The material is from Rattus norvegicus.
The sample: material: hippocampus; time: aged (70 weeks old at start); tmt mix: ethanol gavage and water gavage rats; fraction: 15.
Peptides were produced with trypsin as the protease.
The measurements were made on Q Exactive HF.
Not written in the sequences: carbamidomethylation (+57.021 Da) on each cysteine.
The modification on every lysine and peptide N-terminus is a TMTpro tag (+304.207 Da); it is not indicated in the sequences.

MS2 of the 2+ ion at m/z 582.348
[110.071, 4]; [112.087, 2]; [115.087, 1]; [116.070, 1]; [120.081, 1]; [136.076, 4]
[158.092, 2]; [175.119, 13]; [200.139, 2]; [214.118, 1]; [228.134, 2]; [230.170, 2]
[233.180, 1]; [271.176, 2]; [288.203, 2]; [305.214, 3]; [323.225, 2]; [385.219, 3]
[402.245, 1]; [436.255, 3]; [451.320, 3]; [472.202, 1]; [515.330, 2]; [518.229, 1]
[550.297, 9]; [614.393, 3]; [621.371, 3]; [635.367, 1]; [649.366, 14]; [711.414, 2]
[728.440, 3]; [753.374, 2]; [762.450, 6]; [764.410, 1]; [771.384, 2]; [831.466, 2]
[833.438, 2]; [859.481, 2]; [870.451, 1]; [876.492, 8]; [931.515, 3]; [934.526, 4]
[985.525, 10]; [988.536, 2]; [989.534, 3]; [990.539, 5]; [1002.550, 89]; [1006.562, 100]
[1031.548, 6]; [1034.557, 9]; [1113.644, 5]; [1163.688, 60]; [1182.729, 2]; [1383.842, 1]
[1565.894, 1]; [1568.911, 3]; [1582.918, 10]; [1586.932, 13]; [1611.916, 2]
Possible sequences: {"MNVLNIR": 0.99}
Modified residues: only the fixed ones; Chemical formula: C44[13C]7H91N13[15N]2O13S; Monoisotopic mass: 1162.6817 Da; Share of listed intensity explained: 31%; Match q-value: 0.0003; Source protein: Beta-galactosidase (Glb1, A6I3N5); Protein positions: 462-468; Organism: Rattus norvegicus
Labelled peaks:
  112.09 R-NH3 immonium
  158.09 y1-NH3
  175.12 y1
  271.18 y2-NH3
  288.20 y2
  305.21 intact tag
  385.22 y3-NH3
  402.25 y3
  436.26 b1
  515.33 y4
  550.30 b2
  614.39 y5
  621.37 a3
  649.37 b3
  711.41 y6-NH3
  728.44 y6
  762.45 b4
  876.49 b5
  1163.69 precursor